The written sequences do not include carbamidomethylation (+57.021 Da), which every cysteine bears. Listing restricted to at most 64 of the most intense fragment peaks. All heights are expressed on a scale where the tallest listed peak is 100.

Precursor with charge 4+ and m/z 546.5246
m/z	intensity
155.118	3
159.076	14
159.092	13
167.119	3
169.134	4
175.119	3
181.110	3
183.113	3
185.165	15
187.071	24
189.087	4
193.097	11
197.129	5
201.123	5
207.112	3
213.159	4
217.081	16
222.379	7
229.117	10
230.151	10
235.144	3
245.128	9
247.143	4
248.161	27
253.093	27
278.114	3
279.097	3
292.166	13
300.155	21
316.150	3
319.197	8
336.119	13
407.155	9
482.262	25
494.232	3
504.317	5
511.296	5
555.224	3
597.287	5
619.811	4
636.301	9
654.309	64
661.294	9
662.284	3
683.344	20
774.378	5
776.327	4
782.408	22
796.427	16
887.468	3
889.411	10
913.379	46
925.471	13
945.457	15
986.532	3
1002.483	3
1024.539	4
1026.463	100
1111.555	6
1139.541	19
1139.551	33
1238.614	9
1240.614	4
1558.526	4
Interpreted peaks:
| m/z | ion |
|---|---|
| 185.165 | internal IV-CO |
| 201.123 | internal DL-CO |
| 213.159 | internal IV |
| 229.117 | internal DL |
| 230.151 | y2-H2O |
| 248.161 | y2 |
| 253.093 | b2 |
| 279.097 | internal DY |
| 292.166 | internal YK |
| 319.197 | y3 |
| 336.119 | internal GDY |
| 407.155 | internal GDYA |
| 482.262 | y4 |
| 504.317 | internal IVYK |
| 597.287 | y5 |
| 619.811 | b10++ |
| 636.301 | y6-H2O |
| 654.309 | y6 |
| 782.408 | y7 |
| 913.379 | b7 |
| 1026.463 | b8 |
| 1111.555 | a9 |
| 1139.551 | b9 |
| 1238.614 | b10 |
Best match: HDYRPEDLIVYKGDYATK - 99%
PTMs: none
Precursor neutral mass: 2182.069 Da
Order not shown by the fragments: H1-D2, Y3-D7, T17-K18

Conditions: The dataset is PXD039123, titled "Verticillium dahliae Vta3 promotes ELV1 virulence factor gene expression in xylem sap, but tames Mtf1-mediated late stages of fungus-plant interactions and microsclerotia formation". The specimen is from Verticillium dahliae JR2. The study examines how the transcription factor Vta3 of the tomato wilt fungus Verticillium dahliae controls virulence genes and the regulator Mtf1. For proteomics, GFP-Trap pull-downs from the wild type, a free-GFP strain and a Vta3-GFP strain tested whether Mtf1 co-purifies with Vta3. Sample details: strain: JR2; material: mycelium; medium: potato dextrose medium; time: 5 days growth; extract: GFP-Trap pull-down eluate. Peptides were generated by digestion with trypsin. Instrument: Q Exactive HF. The peak lists were processed by MaxQuant, which moves fragments of known charge to their 1+ m/z.